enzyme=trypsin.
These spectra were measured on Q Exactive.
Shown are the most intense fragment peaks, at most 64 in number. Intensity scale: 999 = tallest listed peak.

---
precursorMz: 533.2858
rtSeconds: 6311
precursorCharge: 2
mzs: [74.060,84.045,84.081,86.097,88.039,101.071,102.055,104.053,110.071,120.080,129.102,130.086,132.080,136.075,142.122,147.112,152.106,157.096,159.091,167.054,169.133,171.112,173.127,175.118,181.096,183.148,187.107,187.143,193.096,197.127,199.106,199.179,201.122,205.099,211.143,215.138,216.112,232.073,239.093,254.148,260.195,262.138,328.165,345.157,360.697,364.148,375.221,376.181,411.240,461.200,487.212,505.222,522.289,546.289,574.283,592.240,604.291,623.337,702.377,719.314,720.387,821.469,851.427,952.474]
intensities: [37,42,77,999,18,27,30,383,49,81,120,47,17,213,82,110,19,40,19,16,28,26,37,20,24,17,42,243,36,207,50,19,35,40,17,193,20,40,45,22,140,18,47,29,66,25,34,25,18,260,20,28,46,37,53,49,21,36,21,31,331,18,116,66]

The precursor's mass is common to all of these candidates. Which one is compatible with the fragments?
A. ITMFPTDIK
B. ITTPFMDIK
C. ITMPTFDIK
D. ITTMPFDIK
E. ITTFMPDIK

Candidate C. Matches among the b and y ions: 8 for A, 6 for B, 10 for C, 7 for D and 6 for E.

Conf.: 99%
Annotation:
ion	m/z
y1 +K	147.112
y2 +I	260.195
y3 +D	375.221
y4 +F	522.289
y5 +T	623.337
y6 +P	720.387
y6++	360.697
y7 +M	851.427
y8 +T	952.474
b2 +IT	215.138
y1-H2O	129.102
y1-NH3	130.086
y6-H2O	702.377
b2-H2O	197.127
b3-H2O	328.165
a2	187.143
internal PT-CO	171.112
internal PT-H2O	181.096
internal PT	199.106
internal TFD	364.148
internal PTFD	461.200
internal PTFDI	574.283
imm T	74.060
imm K-NH3	84.081
imm L/I	86.097
imm D	88.039
imm M	104.053
imm F	120.080
Probably co-isolated: AC[Carbamidomethyl]LISLGYDVENDK/3 at m/z 532.92, with b2 232.073, y2 262.138, b3 345.157, y3 376.181, y4 505.222, y5 604.291, y6 719.314